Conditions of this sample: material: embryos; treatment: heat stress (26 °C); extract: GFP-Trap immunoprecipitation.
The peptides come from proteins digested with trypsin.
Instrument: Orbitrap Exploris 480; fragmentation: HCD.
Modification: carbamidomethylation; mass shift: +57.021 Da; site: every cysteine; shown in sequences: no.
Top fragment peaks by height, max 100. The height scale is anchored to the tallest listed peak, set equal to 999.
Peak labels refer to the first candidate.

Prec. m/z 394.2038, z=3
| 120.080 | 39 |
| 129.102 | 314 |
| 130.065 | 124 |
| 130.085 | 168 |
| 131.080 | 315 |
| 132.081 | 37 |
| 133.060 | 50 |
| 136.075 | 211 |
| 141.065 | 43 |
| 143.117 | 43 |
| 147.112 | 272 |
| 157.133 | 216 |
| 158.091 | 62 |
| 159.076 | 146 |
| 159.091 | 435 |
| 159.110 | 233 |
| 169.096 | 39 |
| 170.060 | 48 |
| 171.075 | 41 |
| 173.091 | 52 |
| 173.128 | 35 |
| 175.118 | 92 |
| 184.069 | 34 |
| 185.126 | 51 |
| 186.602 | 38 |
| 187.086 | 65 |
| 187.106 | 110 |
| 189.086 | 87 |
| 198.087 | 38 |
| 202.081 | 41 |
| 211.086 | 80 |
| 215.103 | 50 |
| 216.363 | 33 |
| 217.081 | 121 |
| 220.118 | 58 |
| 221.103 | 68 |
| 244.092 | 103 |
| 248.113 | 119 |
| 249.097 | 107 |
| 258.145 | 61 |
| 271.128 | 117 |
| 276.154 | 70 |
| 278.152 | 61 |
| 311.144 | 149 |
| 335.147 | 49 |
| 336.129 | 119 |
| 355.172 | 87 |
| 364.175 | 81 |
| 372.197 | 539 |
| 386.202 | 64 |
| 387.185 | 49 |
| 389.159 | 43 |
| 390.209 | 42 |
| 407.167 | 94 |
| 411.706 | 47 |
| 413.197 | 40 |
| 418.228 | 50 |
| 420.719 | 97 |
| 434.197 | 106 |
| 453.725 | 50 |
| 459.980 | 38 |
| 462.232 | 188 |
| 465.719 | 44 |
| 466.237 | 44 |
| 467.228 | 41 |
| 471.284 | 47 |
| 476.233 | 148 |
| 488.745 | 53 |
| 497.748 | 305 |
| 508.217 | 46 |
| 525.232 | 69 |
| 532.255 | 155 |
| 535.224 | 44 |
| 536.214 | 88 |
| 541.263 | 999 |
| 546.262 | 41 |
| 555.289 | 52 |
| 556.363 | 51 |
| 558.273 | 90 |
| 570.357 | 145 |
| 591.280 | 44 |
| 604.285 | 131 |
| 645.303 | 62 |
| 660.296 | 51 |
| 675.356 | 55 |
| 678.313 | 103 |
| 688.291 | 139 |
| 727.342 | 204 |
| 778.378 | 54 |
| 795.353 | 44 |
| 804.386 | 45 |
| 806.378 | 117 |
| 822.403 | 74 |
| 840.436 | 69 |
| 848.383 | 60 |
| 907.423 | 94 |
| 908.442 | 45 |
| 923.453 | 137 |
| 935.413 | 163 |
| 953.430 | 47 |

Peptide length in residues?
10 residues.

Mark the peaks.
147.11 = y1, 276.15 = y2, 822.40 = y6, 411.71 = y6(2+), 923.45 = y7, 462.23 = y7(2+), 497.75 = y8(2+), 541.26 = y9(2+), 187.11 = b2, 258.15 = b3, 129.10 = y1-H2O, 130.09 = y1-NH3, 386.20 = y3-H2O, 387.19 = y3-NH3, 488.75 = y8-H2O(2+), 532.26 = y9-H2O(2+), 169.10 = b2-H2O, 159.11 = a2, 120.08 = imm. F

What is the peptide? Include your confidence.
VSATFRDQEK - 0.99

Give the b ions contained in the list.
b2 and b3.

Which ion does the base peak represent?
m/z 541.263 corresponds to y9(2+), i.e. the last 9 residues (SATFRDQEK), charge 2+.

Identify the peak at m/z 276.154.
Ion y2 is the peak at m/z 276.154: the last 2 residues (EK), charge 1+.

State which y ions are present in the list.
y1, y2, y6, y7, y8 and y9.